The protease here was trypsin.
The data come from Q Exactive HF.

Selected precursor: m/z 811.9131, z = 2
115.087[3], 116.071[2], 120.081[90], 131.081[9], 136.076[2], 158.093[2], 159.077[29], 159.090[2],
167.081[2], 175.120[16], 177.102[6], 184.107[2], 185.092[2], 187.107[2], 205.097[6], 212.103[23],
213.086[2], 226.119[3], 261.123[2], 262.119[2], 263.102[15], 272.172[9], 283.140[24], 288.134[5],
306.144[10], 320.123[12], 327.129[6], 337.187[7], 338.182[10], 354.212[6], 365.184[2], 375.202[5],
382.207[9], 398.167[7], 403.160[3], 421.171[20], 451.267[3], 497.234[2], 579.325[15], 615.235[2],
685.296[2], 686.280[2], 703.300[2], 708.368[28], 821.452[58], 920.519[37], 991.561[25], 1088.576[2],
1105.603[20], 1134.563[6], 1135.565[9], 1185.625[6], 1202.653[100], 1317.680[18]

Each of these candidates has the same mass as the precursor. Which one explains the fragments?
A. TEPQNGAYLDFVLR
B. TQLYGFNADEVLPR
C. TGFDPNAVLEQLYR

Chosen: C (TGFDPNAVLEQLYR).

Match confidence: secure, 99%
Identified fragments: 175.120: y1 +R | 338.182: y2 +Y | 451.267: y3 +L | 579.325: y4 +Q | 708.368: y5 +E | 821.452: y6 +L | 920.519: y7 +V | 991.561: y8 +A | 1105.603: y9 +N | 1202.653: y10 +P | 1317.680: y11 +D | 159.077: b2 +TG | 306.144: b3 +F | 421.171: b4 +D | 703.300: b7 +PNA | 158.093: y1-NH3 | 1088.576: y9-NH3 | 1185.625: y10-NH3 | 288.134: b3-H2O | 403.160: b4-H2O | 615.235: b6-NH3 | 685.296: b7-H2O | 686.280: b7-NH3 | 131.081: a2 | 177.102: int. GF-CO | 184.107: int. PN-CO | 185.092: int. DP-CO | 205.097: int. GF | 212.103: int. PN | 213.086: int. DP | 263.102: int. FD | 283.140: int. PNA | 320.123: int. GFD | 327.129: int. DPN | 382.207: int. PNAV | 398.167: int. DPNA | 120.081: F immonium | 136.076: Y immonium